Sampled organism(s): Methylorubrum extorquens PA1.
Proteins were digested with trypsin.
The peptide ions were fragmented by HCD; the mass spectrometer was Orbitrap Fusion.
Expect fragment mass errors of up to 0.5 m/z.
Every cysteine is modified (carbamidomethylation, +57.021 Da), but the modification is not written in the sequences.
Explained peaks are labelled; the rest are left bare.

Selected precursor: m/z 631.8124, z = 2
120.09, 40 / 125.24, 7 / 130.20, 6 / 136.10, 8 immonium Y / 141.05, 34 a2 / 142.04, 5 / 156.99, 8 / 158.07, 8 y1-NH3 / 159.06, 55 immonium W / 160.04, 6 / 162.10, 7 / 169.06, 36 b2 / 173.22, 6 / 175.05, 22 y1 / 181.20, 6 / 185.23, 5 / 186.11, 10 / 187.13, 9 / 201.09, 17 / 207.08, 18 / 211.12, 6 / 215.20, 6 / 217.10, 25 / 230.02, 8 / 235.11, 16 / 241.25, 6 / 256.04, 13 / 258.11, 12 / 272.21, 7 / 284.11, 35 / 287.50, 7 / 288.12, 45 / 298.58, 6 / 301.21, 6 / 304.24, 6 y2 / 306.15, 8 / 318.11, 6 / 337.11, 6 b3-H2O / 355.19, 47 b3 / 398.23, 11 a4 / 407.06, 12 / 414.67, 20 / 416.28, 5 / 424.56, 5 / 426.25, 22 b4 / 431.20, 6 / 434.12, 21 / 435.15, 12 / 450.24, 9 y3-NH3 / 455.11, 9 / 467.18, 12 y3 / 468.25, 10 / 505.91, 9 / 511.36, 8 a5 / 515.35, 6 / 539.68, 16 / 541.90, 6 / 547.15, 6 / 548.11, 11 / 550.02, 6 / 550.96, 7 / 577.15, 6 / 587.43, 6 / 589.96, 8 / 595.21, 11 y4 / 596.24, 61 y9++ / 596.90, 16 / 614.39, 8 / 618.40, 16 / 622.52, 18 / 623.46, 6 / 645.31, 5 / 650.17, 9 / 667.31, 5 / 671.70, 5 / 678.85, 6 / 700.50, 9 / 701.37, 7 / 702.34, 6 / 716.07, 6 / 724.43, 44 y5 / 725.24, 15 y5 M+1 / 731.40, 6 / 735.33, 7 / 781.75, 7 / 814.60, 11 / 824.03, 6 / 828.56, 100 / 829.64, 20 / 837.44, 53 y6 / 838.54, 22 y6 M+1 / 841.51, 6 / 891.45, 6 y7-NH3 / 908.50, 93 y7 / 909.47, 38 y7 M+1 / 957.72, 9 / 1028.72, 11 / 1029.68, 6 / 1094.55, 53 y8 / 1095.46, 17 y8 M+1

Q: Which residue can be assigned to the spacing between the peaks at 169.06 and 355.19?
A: The observed gap, 186.13, agrees with the residue mass of tryptophan (W), 186.08.

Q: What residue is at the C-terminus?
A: The residue is arginine (R).

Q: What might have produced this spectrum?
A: APWALEQYER
Est. probability: 0.99

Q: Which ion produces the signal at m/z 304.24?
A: The ion observed at m/z 304.24 is y2. It represents the last 2 residues (ER), charge 1+.

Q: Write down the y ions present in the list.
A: y1, y2, y3, y4, y5, y6, y7, y8 and y9.